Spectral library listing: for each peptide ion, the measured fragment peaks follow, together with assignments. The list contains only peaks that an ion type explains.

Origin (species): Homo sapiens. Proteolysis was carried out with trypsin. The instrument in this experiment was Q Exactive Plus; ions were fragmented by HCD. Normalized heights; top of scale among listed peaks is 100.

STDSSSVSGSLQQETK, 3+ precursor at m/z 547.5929
116.071 19 y2-NH3++
129.102 100 y1-H2O
130.086 18 y1-NH3
147.113 29 y1
161.092 25 a2
171.077 9 b2-H2O
189.087 24 b2
248.161 18 y2
286.103 9 b3-H2O
304.115 8 b3
359.196 9 y3-H2O
377.203 8 y3
391.147 9 b4
488.234 13 y4-NH3
505.261 24 y4
565.212 7 b6
615.313 10 y5-H2O
616.297 21 y5-NH3
633.320 40 y5
746.407 22 y6
833.438 18 y7
877.357 9 b10-H2O
890.458 32 y8
959.474 14 y9-H2O
977.490 50 y9
Match confidence: near certain, 99%

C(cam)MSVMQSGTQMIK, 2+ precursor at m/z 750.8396
129.102 36 y1-H2O
133.043 28 a1
147.113 24 y1
264.083 52 a2
292.079 52 b2
361.098 57 b3-H2O
379.109 45 b3
460.167 22 b4-H2O
677.363 18 y6
741.835 19 precursor-H2O++
764.402 37 y7
874.445 19 y8-H2O
875.430 36 y8-NH3
892.450 39 y8
1023.493 100 y9
1122.557 22 y10
1209.598 76 y11
Match confidence: near certain, 99%

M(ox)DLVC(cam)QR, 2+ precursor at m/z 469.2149
133.043 13 imm(C(cam))
158.094 8 y1-NH3
175.119 55 y1
199.071 12 b2-CH4SO
263.069 33 b2
303.177 8 y2
312.156 11 b3-CH4SO
376.154 34 b3
437.215 26 precursor-CH4SO++
446.181 8 y3-NH3
463.207 76 y3
562.276 100 y4
675.361 47 y5
790.385 30 y6
Match confidence: near certain, 99%